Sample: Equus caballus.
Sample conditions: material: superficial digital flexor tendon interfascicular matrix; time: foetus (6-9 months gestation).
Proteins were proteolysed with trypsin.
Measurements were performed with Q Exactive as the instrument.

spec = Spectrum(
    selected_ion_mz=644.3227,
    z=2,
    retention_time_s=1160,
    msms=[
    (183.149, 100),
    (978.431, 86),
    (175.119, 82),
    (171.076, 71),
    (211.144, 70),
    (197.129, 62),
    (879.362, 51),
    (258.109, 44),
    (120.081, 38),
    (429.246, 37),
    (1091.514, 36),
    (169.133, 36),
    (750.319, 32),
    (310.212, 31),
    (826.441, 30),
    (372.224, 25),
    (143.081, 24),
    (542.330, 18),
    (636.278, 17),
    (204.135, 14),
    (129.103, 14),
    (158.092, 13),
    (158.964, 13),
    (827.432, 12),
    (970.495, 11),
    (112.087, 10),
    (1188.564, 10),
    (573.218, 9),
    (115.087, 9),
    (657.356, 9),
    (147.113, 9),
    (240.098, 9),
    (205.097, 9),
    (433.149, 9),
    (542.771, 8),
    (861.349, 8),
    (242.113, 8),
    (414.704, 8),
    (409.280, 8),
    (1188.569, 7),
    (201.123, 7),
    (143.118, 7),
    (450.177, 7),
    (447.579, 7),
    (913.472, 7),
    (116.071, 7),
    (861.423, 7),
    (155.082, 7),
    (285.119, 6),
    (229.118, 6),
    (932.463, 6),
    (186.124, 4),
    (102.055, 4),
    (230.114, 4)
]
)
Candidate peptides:
1. VPIVENSVC(+57.02)DR | 0.99
Mods: carbamidomethylation on C9
Molecular formula: C53H90N16O19S
Share of listed intensity explained: 58%
Backbone bonds with an ion: 8 of 10
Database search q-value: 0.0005
Protein match: tryptase (mtc1, Q7YS62)
Position in protein: 180-190
Observed mass: 1286.631 Da
Fragment assignments: y1 +R = 175.119, y3 +C(+57.02)D = 450.177, y5 +SV = 636.278, y6 +N = 750.319, y7 +E = 879.362, y8 +V = 978.431, y9 +I = 1091.514, y10 +P = 1188.569, b2 +VP = 197.129, b3 +I = 310.212, b4 +V = 409.280, y1-NH3 = 158.092, y3-NH3 = 433.149, y7-H2O = 861.349, a2 = 169.133, int(PI-CO) = 183.149, int(VE-CO) = 201.123, int(PI) = 211.144, int(VE) = 229.118, immonium E = 102.055, immonium R-NH3 = 112.087